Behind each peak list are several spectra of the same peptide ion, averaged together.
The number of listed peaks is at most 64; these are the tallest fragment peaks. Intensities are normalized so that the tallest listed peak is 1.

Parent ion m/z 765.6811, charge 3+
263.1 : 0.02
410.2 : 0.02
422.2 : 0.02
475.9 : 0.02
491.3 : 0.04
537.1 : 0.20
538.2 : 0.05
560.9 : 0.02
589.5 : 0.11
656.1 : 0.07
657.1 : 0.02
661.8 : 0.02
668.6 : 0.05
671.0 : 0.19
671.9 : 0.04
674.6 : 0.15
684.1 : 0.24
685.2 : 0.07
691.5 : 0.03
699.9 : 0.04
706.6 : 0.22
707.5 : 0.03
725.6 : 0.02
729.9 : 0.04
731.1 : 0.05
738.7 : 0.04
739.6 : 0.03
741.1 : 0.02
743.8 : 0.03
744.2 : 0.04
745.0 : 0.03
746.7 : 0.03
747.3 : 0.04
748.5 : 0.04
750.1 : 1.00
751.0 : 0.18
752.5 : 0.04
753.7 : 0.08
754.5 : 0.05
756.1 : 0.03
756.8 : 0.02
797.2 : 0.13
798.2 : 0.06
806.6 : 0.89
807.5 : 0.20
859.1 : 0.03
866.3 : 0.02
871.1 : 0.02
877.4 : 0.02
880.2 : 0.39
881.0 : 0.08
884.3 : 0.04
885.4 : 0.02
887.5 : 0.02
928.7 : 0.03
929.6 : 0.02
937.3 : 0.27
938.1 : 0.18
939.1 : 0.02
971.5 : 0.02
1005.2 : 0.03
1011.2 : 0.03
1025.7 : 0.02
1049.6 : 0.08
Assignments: 537.1 is b(4), 538.2 is b(4) iso1, 560.9 is y(10) 2+, 589.5 is y(11) 2+, 671.0 is y(12) 2+, 674.6 is y(18) 3+, 684.1 is b(5), 685.2 is b(5) iso1, 706.6 is y(13) 2+, 750.1 is y(14) 2+, 797.2 is b(6), 798.2 is b(6) iso1, 806.6 is y(15) 2+, 866.3 is b(7)-H2O, 880.2 is y(16) 2+, 884.3 is b(7), 885.4 is b(7) iso1, 937.3 is y(17) 2+ or b(8)-H2O, 1049.6 is y(9)
Candidates: {"Q(-17.03)YFDFLSAYGAVSQGHC(+57.02)HPK": "99%"}
PTMs: cyclisation to pyroglutamate on Q1 and carbamidomethylation on C17
Intensity explained: 68%
Backbone bonds with an ion: 9 of 19
Source protein: Ornithine aminotransferase, mitochondrial (Oat, P04182)
Position in protein: 77-96
Species: Rattus norvegicus

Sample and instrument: Material from Rattus norvegicus was analysed. For these spectra the fragmentation method was CID. Low-resolution MS/MS; allow 0.5 m/z on fragment masses.